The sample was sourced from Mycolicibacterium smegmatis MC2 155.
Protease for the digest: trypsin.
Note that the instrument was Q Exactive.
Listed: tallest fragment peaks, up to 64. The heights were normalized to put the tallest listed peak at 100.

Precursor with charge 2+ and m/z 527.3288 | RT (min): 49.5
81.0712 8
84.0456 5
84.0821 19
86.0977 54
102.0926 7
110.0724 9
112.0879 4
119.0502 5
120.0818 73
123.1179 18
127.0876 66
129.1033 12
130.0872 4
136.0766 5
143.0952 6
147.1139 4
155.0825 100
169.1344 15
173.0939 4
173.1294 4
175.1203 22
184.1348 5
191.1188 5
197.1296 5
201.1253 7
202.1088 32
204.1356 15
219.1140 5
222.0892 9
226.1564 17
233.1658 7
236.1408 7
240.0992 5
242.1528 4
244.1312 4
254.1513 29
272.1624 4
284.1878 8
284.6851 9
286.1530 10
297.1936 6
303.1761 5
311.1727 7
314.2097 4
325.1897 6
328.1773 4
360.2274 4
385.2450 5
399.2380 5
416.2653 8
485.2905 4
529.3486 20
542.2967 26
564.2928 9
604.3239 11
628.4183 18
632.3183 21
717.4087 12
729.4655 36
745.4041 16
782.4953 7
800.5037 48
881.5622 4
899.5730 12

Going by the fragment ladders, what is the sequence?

With a charge of 2+, the precursor at m/z 527.3288 amounts to 1052.643 Da as a neutral molecule.

y ions, from the C-terminus, starting at water plus a proton (19.018):
y1 175.1203: +156.1025 = R
y2 303.1761: +128.0558 = Q
y3 416.2653: +113.0892 = L/I
y4 529.3486: +113.0833 = L/I
y5 628.4183: +99.0697 = V
y6 729.4655: +101.0472 = T
y7 800.5037: +71.0382 = A
y8 899.5730: +99.0693 = V
From the end of the y ladder to the whole peptide (MH+): 154.08 = a gap that could be G + P

Reading from the N-terminal end, the b series starts at a proton (1.007):
b2 155.0825: +154.0752 = a gap that could be G + P
b3 254.1513: +99.0688 = V
b4 325.1897: +71.0384 = A

From these steps alone: (154.0752 Da)VATVLLQR. Leu and Ile weigh the same, so both are written L.

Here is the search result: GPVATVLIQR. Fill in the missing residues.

The gap of 154.0752 is GP, calculated 154.074.
Calculated mass 1052.634 Da; observed 1052.643 Da.

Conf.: 99%
Interpreted peaks: 84.0456 = imm(Q-NH3), 86.0977 = imm(L/I), 112.0879 = imm(R-NH3), 127.0876 = a2, 155.0825 = b2, 169.1344 = internal-PV-CO, 173.0939 = internal-AT, 173.1294 = internal-TV-CO, 175.1203 = y1, 197.1296 = internal-PV, 201.1253 = internal-TV, 226.1564 = a3, 236.1408 = b3-H2O, 242.1528 = internal-IQ, 254.1513 = b3, 272.1624 = internal-VAT, 286.1530 = y2-NH3, 297.1936 = a4, 303.1761 = y2, 314.2097 = internal-TVL, 325.1897 = b4, 385.2450 = internal-ATVL, 399.2380 = y3-NH3, 416.2653 = y3, 529.3486 = y4, 628.4183 = y5, 729.4655 = y6, 782.4953 = y7-H2O, 800.5037 = y7, 881.5622 = y8-H2O, 899.5730 = y8